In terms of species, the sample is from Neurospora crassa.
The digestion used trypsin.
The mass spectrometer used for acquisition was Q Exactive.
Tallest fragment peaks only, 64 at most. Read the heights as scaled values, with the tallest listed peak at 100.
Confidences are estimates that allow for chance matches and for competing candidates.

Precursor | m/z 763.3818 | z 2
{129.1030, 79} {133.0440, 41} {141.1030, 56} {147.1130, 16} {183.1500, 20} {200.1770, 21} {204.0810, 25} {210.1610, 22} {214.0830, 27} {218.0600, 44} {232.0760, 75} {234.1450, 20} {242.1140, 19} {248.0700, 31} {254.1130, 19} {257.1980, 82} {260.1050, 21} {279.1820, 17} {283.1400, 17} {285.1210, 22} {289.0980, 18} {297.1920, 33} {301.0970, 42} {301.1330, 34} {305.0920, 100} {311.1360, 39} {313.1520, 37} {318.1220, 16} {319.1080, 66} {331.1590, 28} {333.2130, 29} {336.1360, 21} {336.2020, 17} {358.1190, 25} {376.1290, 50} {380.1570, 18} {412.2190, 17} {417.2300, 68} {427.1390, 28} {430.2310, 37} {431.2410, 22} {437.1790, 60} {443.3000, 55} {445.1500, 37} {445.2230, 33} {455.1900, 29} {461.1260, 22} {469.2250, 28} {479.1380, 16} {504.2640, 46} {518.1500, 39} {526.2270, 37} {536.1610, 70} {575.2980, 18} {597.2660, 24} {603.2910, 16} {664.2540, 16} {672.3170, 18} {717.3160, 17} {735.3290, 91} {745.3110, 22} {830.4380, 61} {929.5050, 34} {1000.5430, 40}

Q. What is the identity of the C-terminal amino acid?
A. Lysine (K)

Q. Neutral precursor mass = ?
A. Using (m/z − 1.00728) × 2, the mass is 1524.749 Da.

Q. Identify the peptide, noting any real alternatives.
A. [Gln->pyro-Glu]-QAAGSGAAVSDNAPAKK, probability 0.99

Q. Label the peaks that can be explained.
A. y1-H2O (129.10), y1 (147.11), b3 (254.11), y2-H2O (257.20), a4 (283.14), b4 (311.14), b5-H2O (380.16), b6-H2O (437.18), y4 (443.30), b6 (455.19), b7 (526.23), b8 (597.27), y8 (830.44), y9 (929.51), y10 (1000.54)

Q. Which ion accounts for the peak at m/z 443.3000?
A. The ion observed at m/z 443.3000 is y4. It represents the last 4 residues (PAKK), charge 1+.

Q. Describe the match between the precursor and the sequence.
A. m/z calculated: 763.3839. Resulting error: -2.7 ppm.